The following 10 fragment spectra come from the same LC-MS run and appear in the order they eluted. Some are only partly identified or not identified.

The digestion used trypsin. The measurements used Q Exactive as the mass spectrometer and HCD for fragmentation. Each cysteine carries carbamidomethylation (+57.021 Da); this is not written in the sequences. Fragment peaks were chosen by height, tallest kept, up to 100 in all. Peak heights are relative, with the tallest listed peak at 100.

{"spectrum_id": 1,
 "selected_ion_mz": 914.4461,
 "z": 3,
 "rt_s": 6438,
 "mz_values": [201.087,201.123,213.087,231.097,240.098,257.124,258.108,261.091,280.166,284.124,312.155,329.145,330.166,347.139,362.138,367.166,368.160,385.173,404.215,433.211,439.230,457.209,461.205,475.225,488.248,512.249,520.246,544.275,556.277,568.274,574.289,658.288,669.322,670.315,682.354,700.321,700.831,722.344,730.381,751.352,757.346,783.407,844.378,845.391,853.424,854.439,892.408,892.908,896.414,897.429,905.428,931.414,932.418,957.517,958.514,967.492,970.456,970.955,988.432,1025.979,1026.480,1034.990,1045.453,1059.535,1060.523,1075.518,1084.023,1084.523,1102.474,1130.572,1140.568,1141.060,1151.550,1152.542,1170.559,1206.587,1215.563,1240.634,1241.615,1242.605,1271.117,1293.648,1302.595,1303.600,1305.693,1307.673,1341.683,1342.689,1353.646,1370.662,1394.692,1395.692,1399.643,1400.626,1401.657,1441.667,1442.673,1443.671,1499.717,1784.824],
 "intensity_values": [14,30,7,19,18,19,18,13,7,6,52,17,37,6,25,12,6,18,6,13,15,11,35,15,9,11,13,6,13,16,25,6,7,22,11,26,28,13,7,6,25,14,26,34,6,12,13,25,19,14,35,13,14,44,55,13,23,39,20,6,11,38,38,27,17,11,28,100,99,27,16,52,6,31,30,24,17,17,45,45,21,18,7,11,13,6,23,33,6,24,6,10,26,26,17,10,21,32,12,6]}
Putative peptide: VTEMIVQRPGETPSLGGGSSSGTSSYR as its M+1 isotope - almost certain
Annotated peaks: 1084.523 (y22++ iso1); 1102.474 (y12+); 958.514 (b8+ iso1); 1141.060 (y23++ iso1); 312.155 (b3-H2O+); 957.517 (b8+); 970.955 (y20++ iso1); 1045.453 (y11+); 330.166 (b3+); 461.205 (b4+); 1342.689 (b12+ iso1); 201.123 (b2+); 1084.023 (y22++); 1399.643 (y15+); 700.321 (y15++); 844.378 (y8+); 574.289 (b5+); 362.138 (int TEM); 757.346 (y7+); 892.908 (y19++ iso1); 1370.662 (precursor++); 1341.683 (b12+); 970.456 (y20++); 670.315 (y6+); 988.432 (y10+); 385.173 (int PGET); 1215.563 (y13+); 1240.634 (b11+); 1140.568 (y23++); 475.225 (int TEMI); 932.418 (y9+ iso1); 783.407 (b7-H2O+); 931.414 (y9+); 433.211 (a4+); 556.277 (b5-H2O+); 892.408 (y19++); 512.249 (y4+); 1075.518 (y22-NH3++); 1026.480 (y21-NH3++ iso1); 457.209 (y9-H2O++); 1303.600 (y14+ iso1); 1302.595 (y14+); 284.124 (int PGE); 1025.979 (y21-NH3++)

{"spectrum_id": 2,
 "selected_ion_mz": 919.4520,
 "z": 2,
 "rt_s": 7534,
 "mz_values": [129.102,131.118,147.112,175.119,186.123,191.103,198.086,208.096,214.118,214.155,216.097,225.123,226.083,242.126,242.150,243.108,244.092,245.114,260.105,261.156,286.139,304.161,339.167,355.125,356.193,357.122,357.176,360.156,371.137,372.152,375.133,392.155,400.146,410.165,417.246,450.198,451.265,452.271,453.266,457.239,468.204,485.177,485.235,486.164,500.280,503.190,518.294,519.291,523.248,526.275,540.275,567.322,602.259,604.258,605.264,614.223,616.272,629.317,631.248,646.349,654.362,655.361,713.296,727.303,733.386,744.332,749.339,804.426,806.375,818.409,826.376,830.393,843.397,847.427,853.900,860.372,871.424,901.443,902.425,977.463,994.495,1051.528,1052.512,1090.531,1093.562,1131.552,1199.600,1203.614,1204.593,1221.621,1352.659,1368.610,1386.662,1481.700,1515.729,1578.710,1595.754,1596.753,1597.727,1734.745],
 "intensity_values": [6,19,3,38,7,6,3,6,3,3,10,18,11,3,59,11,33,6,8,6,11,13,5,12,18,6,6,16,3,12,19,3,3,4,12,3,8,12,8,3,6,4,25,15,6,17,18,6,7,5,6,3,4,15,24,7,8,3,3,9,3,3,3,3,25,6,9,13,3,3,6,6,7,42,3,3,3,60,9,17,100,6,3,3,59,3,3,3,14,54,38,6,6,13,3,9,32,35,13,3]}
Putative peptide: IQNEMQVFNSQTLER as its M+1 isotope - almost certain
Annotated peaks: 994.495 (y8+); 1093.562 (y9+); 242.150 (b2+); 1221.621 (y10+); 847.427 (y7+); 1352.659 (y11+); 175.119 (y1+); 1596.753 (y13+ iso1); 244.092 (int NE); 1595.754 (y13+); 733.386 (y6+); 485.235 (b4+); 375.133 (int NEM); 356.193 (b3+); 518.294 (y4+); 225.123 (b2-NH3+); 503.190 (int QNEM); 977.463 (y8-NH3+); 1204.593 (y10-NH3+); 1481.700 (y12+); 304.161 (y2+); 372.152 (int QNE); 417.246 (y3+); 226.083 (int NE-H2O); 243.108 (int QN); 216.097 (int SQ); 646.349 (y5+); 1578.710 (y13-NH3+); 260.105 (int MQ); 616.272 (b5+); 843.397 (b7+); 468.204 (b4-NH3+); 500.280 (y4-H2O+); 830.393 (y7-NH3+); 826.376 (b7-NH3+); 744.332 (b6+); 357.122 (int NEM-H2O); 339.167 (b3-NH3+); 727.303 (b6-NH3+); 853.900 (y14-NH3++); 214.155 (a2+); 457.239 (a4+); 1203.614 (y10-H2O+); 1515.729 (b13-H2O+); 198.086 (int SQ-H2O)

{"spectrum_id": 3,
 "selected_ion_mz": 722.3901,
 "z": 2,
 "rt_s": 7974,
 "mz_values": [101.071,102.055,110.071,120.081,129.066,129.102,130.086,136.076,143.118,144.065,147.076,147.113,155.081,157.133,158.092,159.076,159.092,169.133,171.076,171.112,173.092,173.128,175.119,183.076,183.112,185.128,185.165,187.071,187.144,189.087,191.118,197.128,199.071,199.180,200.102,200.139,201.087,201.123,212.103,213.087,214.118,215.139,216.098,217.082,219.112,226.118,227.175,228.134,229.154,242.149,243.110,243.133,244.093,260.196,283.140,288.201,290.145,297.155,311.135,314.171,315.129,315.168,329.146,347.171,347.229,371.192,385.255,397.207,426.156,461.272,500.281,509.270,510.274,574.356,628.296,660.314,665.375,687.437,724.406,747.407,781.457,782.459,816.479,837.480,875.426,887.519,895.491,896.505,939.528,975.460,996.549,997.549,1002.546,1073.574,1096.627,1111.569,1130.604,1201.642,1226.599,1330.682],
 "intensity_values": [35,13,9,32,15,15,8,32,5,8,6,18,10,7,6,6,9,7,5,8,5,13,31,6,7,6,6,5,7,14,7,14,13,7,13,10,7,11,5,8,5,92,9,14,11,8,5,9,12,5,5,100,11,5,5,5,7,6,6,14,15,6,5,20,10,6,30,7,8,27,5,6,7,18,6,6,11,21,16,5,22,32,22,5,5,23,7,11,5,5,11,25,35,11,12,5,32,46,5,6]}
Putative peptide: no peptide assigned

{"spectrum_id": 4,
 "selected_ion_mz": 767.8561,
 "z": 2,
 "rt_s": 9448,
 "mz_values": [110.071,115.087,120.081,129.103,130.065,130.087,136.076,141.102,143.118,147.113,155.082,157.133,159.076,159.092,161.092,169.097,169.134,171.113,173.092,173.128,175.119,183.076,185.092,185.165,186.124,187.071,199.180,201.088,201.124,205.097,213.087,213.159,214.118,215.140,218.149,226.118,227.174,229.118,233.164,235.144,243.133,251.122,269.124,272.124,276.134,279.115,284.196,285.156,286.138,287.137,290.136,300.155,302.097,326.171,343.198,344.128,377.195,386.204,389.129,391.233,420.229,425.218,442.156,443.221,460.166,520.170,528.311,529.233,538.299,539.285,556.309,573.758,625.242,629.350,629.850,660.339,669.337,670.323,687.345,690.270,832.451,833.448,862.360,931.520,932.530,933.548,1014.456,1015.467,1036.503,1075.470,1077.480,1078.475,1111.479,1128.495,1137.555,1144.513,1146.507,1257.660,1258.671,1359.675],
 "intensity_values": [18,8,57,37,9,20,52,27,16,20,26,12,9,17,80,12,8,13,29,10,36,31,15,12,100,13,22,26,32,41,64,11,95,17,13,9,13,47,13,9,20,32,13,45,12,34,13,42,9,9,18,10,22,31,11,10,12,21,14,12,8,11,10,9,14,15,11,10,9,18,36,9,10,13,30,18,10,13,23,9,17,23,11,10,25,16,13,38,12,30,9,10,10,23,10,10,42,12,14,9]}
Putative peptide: NVATGLMSADDAVEAA - almost certain
Annotated peaks: 186.124 (a2+); 214.118 (b2+); 161.092 (y2+); 272.124 (y3-H2O+); 285.156 (b3+); 1146.507 (b12+); 556.309 (b6+); 1075.470 (b11+); 687.345 (b7+); 1128.495 (b12-H2O+); 302.097 (int ADD); 386.204 (b4+); 290.136 (y3+); 539.285 (b6-NH3+); 389.129 (int SADD); 670.323 (b7-NH3+); 343.198 (int ATGL); 425.218 (b5-H2O+); 528.311 (a6+); 669.337 (b7-H2O+); 300.155 (int AVE); 443.221 (b5+); 286.138 (int DAV); 538.299 (b6-H2O+)

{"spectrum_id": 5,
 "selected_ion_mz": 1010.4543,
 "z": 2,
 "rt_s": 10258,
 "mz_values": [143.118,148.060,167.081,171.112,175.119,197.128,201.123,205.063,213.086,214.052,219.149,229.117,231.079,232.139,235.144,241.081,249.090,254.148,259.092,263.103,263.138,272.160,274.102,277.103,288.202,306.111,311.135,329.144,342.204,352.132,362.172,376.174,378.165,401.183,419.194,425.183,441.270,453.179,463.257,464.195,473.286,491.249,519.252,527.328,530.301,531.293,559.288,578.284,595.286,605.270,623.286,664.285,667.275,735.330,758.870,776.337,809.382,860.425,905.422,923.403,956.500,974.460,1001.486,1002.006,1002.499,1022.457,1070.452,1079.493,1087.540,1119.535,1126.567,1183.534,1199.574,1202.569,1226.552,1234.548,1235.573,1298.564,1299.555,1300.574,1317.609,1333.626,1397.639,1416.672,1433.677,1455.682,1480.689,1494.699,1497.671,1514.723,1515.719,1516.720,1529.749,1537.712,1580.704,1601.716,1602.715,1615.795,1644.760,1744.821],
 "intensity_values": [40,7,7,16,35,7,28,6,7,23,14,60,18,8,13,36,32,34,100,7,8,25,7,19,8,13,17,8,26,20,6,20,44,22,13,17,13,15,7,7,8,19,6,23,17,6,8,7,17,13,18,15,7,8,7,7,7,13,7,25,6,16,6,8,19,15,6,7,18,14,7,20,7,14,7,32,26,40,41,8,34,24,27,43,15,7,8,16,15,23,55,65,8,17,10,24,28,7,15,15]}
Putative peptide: GITM[+15.9949]GFVDLMREDYVEE - almost certain
Annotated peaks: 259.092 (y2-H2O+); 378.165 (int DYV); 143.118 (a2+); 1298.564 (y10+); 254.148 (b3-H2O+); 1602.715 (y13+ iso1); 1397.639 (y11+); 272.160 (b3+); 1601.716 (y13+); 401.183 (b4-H2O+); 376.174 (y3+); 1183.534 (y9+); 352.132 (int M[+15.9949]GF); 277.103 (y2+); 623.286 (b6+); 171.112 (b2+); 453.179 (int TM[+15.9949]GF); 1644.760 (b14+); 419.194 (b4+); 306.111 (int TM[+15.9949]G); 605.270 (b6-H2O+); 559.288 (b6-CH4SO+); 148.060 (y1+); 1070.452 (y8+); 362.172 (int ITM[+15.9949])

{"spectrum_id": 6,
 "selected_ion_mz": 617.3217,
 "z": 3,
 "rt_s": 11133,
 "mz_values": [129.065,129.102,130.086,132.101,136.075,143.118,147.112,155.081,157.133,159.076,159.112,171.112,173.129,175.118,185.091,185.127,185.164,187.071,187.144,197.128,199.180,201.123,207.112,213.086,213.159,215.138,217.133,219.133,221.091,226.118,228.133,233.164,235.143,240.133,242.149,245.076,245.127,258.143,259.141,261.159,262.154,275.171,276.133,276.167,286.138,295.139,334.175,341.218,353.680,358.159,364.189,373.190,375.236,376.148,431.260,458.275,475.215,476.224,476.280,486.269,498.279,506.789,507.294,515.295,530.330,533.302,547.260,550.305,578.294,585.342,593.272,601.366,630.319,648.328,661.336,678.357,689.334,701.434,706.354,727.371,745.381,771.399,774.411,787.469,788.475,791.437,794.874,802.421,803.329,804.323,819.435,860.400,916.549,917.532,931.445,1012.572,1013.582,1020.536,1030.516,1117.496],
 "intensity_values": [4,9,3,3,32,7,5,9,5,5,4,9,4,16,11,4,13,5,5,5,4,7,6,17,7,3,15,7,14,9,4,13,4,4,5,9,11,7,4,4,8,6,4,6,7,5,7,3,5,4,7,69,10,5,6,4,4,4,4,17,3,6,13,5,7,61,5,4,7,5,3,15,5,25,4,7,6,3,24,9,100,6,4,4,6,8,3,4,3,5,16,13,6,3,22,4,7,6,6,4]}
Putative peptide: YGLPFQLVADPDGTVTR as its M+1 isotope - almost certain
Annotated peaks: 745.381 (y7+); 533.302 (y5+); 136.075 (Y immonium); 648.328 (y6+); 706.354 (b6+); 931.445 (y9+); 486.269 (int LPFQ); 213.086 (int DP); 175.118 (y1+); 819.435 (b7+); 217.133 (int PF-CO); 221.091 (b2+); 860.400 (y8+); 185.164 (int LV-CO); 185.091 (int DP-CO); 245.127 (int PF); 375.236 (y3+); 171.112 (int GL); 727.371 (y7-H2O+); 791.437 (a7+); 334.175 (b3+); 213.159 (int LV); 201.123 (int TV); 258.143 (int GTV); 143.118 (int GL-CO); 286.138 (int VAD); 678.357 (a6+); 364.189 (y7-H2O++); 578.294 (b5+); 1030.516 (y10+); 276.167 (y2+); 689.334 (b6-NH3+); 515.295 (y5-H2O+); 242.149 (int QL); 630.319 (y6-H2O+); 187.071 (int AD); 159.076 (int GT); 276.133 (int FQ); 173.129 (int TV-CO); 476.280 (y4+); 458.275 (y4-H2O+); 240.133 (int GTV-H2O); 259.141 (y2-NH3+); 341.218 (int QLV)

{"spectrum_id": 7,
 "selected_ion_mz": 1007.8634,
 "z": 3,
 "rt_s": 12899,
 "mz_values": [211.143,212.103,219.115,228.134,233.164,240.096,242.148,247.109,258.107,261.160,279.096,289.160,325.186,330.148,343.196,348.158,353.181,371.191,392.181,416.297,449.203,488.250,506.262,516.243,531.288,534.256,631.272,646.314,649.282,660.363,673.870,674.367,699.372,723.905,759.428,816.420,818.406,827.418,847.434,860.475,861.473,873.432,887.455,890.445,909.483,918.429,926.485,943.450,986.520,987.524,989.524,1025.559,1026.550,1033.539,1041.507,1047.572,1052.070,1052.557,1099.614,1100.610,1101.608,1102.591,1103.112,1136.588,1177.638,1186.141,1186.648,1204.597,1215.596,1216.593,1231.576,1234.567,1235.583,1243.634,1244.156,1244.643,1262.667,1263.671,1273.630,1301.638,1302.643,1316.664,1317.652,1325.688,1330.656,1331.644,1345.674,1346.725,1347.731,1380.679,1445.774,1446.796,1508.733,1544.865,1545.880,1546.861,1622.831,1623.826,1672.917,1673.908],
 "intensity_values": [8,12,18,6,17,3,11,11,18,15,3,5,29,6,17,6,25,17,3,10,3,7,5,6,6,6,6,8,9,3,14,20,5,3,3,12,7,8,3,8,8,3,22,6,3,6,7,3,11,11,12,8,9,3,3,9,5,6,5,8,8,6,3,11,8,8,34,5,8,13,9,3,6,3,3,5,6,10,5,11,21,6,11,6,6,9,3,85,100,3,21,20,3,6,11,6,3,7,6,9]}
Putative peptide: EAGLYDPATGTGTLQ[+0.9840]VVPLFETVEDLKR as its M+1 isotope - highly likely
Annotated peaks: 1347.731 (y11+ iso1); 1346.725 (y11+); 1186.648 (y22++); 353.181 (b4-H2O+); 1445.774 (y12+); 674.367 (y11++ iso1); 258.107 (b3+); 371.191 (b4+); 343.196 (a4+); 673.870 (y11++); 989.524 (y8+); 242.148 (int AGL); 1136.588 (y9+); 1545.880 (y13+ iso1); 416.297 (y3+); 1673.908 (y14+); 649.282 (b6+); 1177.638 (y22-H2O++); 861.473 (y7+ iso1); 860.475 (y7+); 1544.865 (y13+); 1102.591 (y20++); 516.243 (b5-H2O+); 1325.688 (y24++); 918.429 (b9+); 534.256 (b5+); 631.272 (b6-H2O+); 1316.664 (y24-H2O++); 506.262 (a5+); 1052.070 (y19++); 240.096 (b3-H2O+); 660.363 (y5+); 1244.156 (y23++); 759.428 (y6+); 392.181 (int LYD); 449.203 (int GLYD); 1234.567 (b13+)

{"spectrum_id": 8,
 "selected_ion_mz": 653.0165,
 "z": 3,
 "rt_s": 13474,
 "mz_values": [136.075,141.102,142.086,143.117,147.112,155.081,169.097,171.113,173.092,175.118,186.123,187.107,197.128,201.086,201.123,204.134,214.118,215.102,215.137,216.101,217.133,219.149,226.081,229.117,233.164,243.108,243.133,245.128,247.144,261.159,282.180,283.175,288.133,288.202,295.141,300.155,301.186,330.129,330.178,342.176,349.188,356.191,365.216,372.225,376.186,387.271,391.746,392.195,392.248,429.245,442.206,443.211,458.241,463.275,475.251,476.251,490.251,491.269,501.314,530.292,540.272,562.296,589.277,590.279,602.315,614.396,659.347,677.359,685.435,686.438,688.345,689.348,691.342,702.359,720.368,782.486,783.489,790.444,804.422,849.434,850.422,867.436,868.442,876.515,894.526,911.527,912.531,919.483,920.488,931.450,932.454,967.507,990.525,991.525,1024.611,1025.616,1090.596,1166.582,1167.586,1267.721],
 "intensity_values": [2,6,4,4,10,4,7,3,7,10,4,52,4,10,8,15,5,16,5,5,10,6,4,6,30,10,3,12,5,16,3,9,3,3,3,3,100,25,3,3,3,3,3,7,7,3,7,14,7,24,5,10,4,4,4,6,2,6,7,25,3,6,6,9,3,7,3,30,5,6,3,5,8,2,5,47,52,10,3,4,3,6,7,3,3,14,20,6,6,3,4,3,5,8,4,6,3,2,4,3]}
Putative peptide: FLSQPFFVAEIFTGAPGK as its M+1 isotope - almost certain
Annotated peaks: 301.186 (y3+); 187.107 (y2-NH3+); 677.359 (y7+); 233.164 (a2+); 530.292 (y6+); 429.245 (y5+); 261.159 (b2+); 204.134 (y2+); 392.195 (int PFF); 790.444 (y8+); 147.112 (y1+); 283.175 (y3-H2O+); 991.525 (y10+ iso1); 691.342 (int PFFVAE); 868.442 (b7+ iso1); 372.225 (y4+); 920.488 (y9+ iso1); 867.436 (b7+); 919.483 (y9+); 476.251 (b4+); 990.525 (y10+); 720.368 (b6+); 186.123 (y2-H2O+); 458.241 (b4-H2O+); 849.434 (b7-H2O+); 1167.586 (b10+ iso1); 659.347 (y7-H2O+); 330.178 (b3-H2O+); 300.155 (int VAE); 1166.582 (b10+); 702.359 (b6-H2O+)

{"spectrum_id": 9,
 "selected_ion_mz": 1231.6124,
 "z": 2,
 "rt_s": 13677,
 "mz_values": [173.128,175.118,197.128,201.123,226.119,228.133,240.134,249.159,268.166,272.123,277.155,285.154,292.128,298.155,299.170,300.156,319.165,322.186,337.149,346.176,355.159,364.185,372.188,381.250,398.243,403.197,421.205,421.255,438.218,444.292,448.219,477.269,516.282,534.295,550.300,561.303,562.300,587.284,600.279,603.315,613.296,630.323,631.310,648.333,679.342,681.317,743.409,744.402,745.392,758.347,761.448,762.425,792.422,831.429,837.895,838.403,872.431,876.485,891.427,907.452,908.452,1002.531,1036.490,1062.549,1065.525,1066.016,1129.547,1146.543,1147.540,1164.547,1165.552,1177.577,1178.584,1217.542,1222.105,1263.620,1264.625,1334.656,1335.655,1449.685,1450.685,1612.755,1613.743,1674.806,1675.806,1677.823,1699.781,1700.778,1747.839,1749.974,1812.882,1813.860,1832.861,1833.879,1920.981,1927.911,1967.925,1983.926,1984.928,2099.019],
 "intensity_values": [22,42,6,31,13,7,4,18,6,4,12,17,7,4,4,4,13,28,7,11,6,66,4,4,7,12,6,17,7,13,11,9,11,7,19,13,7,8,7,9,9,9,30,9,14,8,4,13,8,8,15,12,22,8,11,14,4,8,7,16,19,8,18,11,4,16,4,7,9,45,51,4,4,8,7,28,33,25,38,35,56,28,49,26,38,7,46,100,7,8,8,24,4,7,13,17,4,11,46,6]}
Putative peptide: SIYIGNLSYDAVQEDLEEVFR as its M+2 isotope - highly likely
Annotated peaks: 1700.778 (y14+ iso1); 364.185 (b3+); 1450.685 (y12+ iso1); 1165.552 (y9+ iso1); 1699.781 (y14+); 1984.928 (y17+ iso1); 1164.547 (y9+); 175.118 (y1+); 1335.655 (y11+ iso1); 1449.685 (y12+); 1264.625 (y10+ iso1); 201.123 (b2+); 631.310 (b6-NH3+); 322.186 (y2+); 1263.620 (y10+); 1612.755 (y13+); 1334.656 (y11+); 792.422 (y6+); 173.128 (a2+); 908.452 (y7+ iso1); 550.300 (y4+); 1036.490 (y8+); 249.159 (int IY-CO); 285.154 (int IGN); 421.255 (y3+); 907.452 (y7+); 679.342 (y5+); 277.155 (int IY); 1983.926 (y17+); 448.219 (int YIGN); 346.176 (b3-H2O+); 516.282 (b5-H2O+); 630.323 (b6-H2O+); 1147.540 (y9-H2O+ iso1); 648.333 (b6+); 477.269 (b4+); 831.429 (b8-NH3+); 1812.882 (y15+); 228.133 (int NL); 398.243 (int IGNL); 534.295 (b5+); 1146.543 (y9-H2O+); 372.188 (int GNLS); 299.170 (int AVQ); 743.409 (b7-H2O+)

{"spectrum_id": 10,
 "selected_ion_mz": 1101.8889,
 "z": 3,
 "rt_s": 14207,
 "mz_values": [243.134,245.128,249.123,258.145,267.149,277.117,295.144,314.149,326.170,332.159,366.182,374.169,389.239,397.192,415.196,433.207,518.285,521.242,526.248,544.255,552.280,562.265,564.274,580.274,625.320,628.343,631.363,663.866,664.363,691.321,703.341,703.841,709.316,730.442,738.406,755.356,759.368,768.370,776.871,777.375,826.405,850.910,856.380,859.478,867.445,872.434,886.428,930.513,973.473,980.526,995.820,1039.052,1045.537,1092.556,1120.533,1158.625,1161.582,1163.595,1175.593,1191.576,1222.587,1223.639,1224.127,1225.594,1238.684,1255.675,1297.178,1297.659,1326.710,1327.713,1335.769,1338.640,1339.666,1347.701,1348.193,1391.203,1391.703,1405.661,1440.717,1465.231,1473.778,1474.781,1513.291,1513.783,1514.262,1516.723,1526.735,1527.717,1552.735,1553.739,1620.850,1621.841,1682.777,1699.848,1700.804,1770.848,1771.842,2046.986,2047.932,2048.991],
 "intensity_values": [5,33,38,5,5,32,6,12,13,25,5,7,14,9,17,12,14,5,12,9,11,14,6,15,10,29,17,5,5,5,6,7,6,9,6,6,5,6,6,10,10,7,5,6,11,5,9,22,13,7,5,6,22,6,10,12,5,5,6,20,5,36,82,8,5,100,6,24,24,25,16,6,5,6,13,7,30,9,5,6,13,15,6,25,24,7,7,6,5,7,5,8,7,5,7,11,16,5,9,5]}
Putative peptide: FQ[+0.9840]PFSTFPASDRDLAFFAPIDAEVLELEK as its M+2 isotope - highly likely
Annotated peaks: 1255.675 (y11+); 249.123 (a2+); 1223.639 (y22++); 277.117 (b2+); 1391.703 (y25++ iso1); 628.343 (y11++); 1327.713 (y12+ iso1); 332.159 (int PFS); 1513.783 (y27++ iso1); 1326.710 (y12+); 1045.537 (y9+); 930.513 (y8+); 631.363 (y5+); 580.274 (int PFSTF); 1474.781 (y13+ iso1); 389.239 (y3+); 518.285 (y4+); 1348.193 (y24++ iso1); 326.170 (int PID); 1473.778 (y13+); 314.149 (int PFS-H2O); 526.248 (int PIDAE); 433.207 (int PFST); 1158.625 (y10+); 625.320 (int PIDAEV); 1120.533 (b20-NH3++); 730.442 (y6+); 1621.841 (y14+ iso1); 374.169 (b3+); 1391.203 (y25++); 859.478 (y7+); 1297.178 (y23++); 709.316 (b6+); 1347.701 (y24++); 1513.291 (y27++); 856.380 (b7+); 366.182 (int AFF); 1620.850 (y14+); 521.242 (b4+); 258.145 (y2-H2O+); 691.321 (b6-H2O+); 2046.986 (b18+); 664.363 (y12++ iso1); 663.866 (y12++)